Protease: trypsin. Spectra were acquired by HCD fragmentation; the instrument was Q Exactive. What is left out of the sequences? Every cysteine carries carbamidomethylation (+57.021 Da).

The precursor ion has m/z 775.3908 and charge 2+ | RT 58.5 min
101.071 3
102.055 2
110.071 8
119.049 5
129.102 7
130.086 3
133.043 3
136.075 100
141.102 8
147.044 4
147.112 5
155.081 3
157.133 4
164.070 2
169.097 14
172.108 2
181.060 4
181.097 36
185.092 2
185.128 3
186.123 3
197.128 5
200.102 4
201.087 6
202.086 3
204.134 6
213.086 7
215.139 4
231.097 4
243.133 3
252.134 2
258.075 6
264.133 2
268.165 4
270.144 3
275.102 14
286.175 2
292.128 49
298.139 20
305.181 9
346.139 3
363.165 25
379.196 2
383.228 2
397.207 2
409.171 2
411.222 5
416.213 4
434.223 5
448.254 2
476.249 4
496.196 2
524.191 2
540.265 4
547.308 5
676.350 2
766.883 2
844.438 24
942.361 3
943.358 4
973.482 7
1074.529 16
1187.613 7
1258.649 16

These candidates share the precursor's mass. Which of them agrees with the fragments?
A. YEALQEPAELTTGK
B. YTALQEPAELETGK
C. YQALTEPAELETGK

Candidate C. Match counts for b and y ions: 3 for A, 8 for B and 14 for C.

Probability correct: 0.99
Identified fragments:
y1 +K	147.11
y2 +G	204.13
y3 +T	305.18
y4 +E	434.22
y5 +L	547.31
y6 +E	676.35
y8 +PA	844.44
y9 +E	973.48
y10 +T	1074.53
y11 +L	1187.61
y12 +A	1258.65
b2 +YQ	292.13
b3 +A	363.17
b4 +L	476.25
y1-18	129.10
y1-17	130.09
y2-18	186.12
y4-18	416.21
b2-17	275.10
b3-17	346.14
a2	264.13
a4	448.25
precursor-17(2+)	766.88
internal PA-28	141.10
internal AL-28	157.13
internal PA	169.10
internal QA-28	172.11
internal AL	185.13
internal LT-18	197.13
internal QA	200.10
internal AE	201.09
internal TE-18	213.09
internal LT	215.14
internal TE	231.10
internal EL	243.13
internal ALT-18	268.17
internal ALT	286.18
internal EPA	298.14
internal PAEL	411.22
internal PAELE	540.27
imm Q	101.07
imm E	102.06
imm Y	136.08